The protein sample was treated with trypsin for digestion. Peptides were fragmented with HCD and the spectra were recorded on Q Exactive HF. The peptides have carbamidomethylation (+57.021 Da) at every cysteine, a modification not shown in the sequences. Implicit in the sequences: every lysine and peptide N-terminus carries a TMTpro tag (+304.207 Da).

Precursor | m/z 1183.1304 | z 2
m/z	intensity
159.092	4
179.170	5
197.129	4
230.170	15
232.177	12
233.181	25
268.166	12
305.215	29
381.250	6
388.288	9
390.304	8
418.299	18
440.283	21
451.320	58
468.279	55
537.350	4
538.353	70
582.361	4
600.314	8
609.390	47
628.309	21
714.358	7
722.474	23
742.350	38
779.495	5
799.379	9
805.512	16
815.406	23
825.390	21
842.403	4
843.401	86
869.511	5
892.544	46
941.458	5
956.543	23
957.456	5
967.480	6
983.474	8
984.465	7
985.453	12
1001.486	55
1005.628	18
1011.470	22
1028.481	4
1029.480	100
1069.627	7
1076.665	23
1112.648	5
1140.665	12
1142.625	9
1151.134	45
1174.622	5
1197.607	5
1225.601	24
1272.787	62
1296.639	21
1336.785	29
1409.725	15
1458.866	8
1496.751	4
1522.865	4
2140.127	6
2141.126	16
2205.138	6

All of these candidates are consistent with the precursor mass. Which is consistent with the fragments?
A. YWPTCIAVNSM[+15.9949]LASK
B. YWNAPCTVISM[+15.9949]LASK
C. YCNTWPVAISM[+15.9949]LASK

Candidate C. b and y ions that find a matching peak: 9 for A, 11 for B and 19 for C.

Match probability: 0.99
Marked peaks:
- Imm-W, 159.092
- PV internal, 197.129
- PVA internal, 268.166
- whole tag, 305.215
- PVAI internal, 381.250
- a1, 440.283
- y1, 451.320
- b1, 468.279
- y2, 538.353
- a2, 600.314
- y3, 609.390
- b2, 628.309
- a3, 714.358
- y4, 722.474
- b3, 742.350
- y5-CH4SO, 805.512
- a4, 815.406
- b4-H2O, 825.390
- b4, 843.401
- y5, 869.511
- y6-CH4SO, 892.544
- y6, 956.543
- a5, 1001.486
- y7-CH4SO, 1005.628
- b5-H2O, 1011.470
- b5, 1029.480
- y7, 1069.627
- y8-CH4SO, 1076.665
- y8, 1140.665
- precursor-CH4SO++, 1151.134
- precursor-NH3++, 1174.622
- a7, 1197.607
- b7, 1225.601
- y10-CH4SO, 1272.787
- b8, 1296.639
- y10, 1336.785
- b9, 1409.725
- y11-CH4SO, 1458.866
- b10, 1496.751
- y11, 1522.865